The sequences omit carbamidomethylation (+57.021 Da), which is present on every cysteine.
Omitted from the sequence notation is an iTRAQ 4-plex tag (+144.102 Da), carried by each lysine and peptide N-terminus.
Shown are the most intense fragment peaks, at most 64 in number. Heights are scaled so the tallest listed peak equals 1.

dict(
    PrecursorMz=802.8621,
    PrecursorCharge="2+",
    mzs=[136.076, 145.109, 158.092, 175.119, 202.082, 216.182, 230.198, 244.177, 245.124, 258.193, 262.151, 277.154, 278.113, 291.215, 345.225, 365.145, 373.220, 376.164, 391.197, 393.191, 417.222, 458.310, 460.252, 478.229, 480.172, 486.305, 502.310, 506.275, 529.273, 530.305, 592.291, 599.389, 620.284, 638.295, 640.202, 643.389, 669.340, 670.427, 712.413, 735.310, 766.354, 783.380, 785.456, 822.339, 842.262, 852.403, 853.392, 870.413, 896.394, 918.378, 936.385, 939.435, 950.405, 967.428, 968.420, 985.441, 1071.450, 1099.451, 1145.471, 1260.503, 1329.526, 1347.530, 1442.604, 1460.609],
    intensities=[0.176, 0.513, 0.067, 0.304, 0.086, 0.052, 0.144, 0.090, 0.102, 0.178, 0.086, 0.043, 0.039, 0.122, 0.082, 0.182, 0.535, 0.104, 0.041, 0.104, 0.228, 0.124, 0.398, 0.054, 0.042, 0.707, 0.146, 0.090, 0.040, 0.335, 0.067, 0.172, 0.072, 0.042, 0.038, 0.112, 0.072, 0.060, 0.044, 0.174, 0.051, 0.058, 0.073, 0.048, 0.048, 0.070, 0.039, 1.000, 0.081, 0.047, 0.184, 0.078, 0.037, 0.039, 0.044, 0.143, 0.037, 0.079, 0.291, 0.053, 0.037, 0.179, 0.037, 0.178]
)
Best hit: LSDCN(deam)SNYIMSR 0.99
Chemical formula: C62[13C]3H105N18[15N]O24S2 | Theoretical neutral mass: 1603.7092 Da | Mass error: +0.3 ppm | Explained intensity: 62% | Bonds covered: 11 of 11 | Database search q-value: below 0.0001 | Organism: Mus musculus | Order taken from the database: none
Peak assignments:
- 870.413: y7
- 145.109: tag ion
- 460.252: b3
- 175.119: y1
- 1145.471: y9
- 936.385: b7
- 365.145: internal-SNY
- 1347.530: y11
- 258.193: b1
- 136.076: imm. Y
- 735.310: b5
- 230.198: a1
- 985.441: y8
- 393.191: y3
- 376.164: y3-NH3
- 245.124: y2-NH3
- 506.275: y4
- 202.082: internal-SN
- 262.151: y2
- 345.225: b2
- 1099.451: b8
- 669.340: y5
- 620.284: b4
- 852.403: y7-H2O
- 592.291: a4
- 158.092: y1-NH3
- 783.380: y6
- 478.229: internal-SNYI
- 1260.503: y10
- 766.354: y6-NH3
- 822.339: b6
- 918.378: b7-H2O
- 968.420: y8-NH3
- 277.154: internal-YI
- 480.172: internal-N(deam)SNY
- 391.197: internal-NYI
- 967.428: y8-H2O
- 278.113: internal-NY
- 853.392: y7-NH3
- 1071.450: a8
- 1329.526: y11-H2O

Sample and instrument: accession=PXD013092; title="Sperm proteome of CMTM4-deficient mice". The specimen is from Mus musculus. Sample details: material: sperm; itraq mix: Cmtm4 knockout and wild type. The proteins were cleaved with trypsin. Note that the instrument was Q Exactive.